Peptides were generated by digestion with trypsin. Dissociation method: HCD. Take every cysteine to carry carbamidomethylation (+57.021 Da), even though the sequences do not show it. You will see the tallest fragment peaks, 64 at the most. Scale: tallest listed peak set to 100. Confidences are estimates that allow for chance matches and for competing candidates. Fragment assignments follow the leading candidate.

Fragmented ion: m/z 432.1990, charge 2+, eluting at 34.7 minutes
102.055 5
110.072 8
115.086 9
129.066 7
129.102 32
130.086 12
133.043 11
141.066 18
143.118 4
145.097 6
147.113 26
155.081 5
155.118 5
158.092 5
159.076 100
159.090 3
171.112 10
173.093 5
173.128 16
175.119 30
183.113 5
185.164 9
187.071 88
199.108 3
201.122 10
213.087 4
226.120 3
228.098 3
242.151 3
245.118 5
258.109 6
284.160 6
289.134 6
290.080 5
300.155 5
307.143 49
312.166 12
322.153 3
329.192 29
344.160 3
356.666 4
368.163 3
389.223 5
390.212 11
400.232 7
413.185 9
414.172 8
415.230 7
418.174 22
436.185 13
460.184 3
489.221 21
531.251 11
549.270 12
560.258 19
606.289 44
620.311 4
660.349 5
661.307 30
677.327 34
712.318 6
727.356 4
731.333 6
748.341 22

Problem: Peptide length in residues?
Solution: 8 residues.

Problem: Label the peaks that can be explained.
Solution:
m/z 102.055: immonium E
m/z 129.066: int(AG)
m/z 129.102: y1-H2O
m/z 130.086: y1-NH3
m/z 133.043: immonium C(cam)
m/z 143.118: int(GL-CO)
m/z 147.113: y1
m/z 159.076: a2
m/z 171.112: int(GL)
m/z 187.071: b2
m/z 242.151: int(AGL)
m/z 258.109: b3
m/z 289.134: y2-H2O
m/z 290.080: int(EC)
m/z 300.155: int(GLE)
m/z 307.143: y2
m/z 418.174: y3-H2O
m/z 436.185: y3
m/z 460.184: int(GLEC)
m/z 549.270: y4
m/z 606.289: y5
m/z 677.327: y6
m/z 731.333: y7-NH3

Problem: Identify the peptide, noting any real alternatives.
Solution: DAAGLECK (confident, 99%)
Apparently also in the isolation window: LSTACPGR (2+, m/z 431.21): y1 175.119, b2 201.122, y3 329.192, y4 489.221, y5 560.258, y6 661.307, y7 748.341